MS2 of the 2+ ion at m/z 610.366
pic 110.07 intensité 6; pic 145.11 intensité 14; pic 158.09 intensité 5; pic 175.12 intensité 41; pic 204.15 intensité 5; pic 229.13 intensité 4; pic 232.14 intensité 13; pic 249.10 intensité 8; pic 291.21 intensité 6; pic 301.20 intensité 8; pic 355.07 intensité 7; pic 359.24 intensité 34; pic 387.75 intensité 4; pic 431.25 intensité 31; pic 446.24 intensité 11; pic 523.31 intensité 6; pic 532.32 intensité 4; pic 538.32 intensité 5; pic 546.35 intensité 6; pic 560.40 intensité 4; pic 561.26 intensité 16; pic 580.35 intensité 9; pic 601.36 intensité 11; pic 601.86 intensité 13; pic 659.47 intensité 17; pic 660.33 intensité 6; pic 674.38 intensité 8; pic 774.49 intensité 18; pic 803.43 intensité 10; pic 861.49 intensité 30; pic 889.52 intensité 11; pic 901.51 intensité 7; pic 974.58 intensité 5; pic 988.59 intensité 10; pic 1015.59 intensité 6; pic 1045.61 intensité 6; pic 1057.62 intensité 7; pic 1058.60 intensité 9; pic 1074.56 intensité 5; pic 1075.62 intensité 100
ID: [iTRAQ4plex]-SVDDVIK[iTRAQ4plex]R (prob. 99%)
Modified residues: an iTRAQ 4-plex tag on the N-terminus and an iTRAQ 4-plex tag on K7
Monoisotopic mass: 1218.7176 Da
Share of listed intensity explained: 40%
Bonds covered: 6 of 7
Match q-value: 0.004
Protein match: Aldehyde dehydrogenase 1A1 (Aldh1a1, P24549)
Residues: 413-420
Organism: Mus musculus
Precursor neutral mass: 1218.717 Da
Order taken from the database: I6-K7
Peaks accounted for:
175.12: y1
560.40: y3
659.47: y4
774.49: y5
387.75: y5^2
889.52: y6
988.59: y7
232.14: b1
446.24: b3
561.26: b4
660.33: b5
1045.61: b7
523.31: b7^2
158.09: y1-NH3
204.15: a1
601.36: precursor-H2O^2
601.86: precursor-NH3^2
145.11: intact tag

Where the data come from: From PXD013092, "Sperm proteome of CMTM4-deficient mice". This sample is of Mus musculus origin. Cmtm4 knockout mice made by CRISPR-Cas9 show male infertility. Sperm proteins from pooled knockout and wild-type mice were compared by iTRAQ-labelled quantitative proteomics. Conditions of this sample: material: sperm; itraq mix: Cmtm4 knockout and wild type. The proteins were cleaved with trypsin. The experiment used Q Exactive as its mass spectrometer.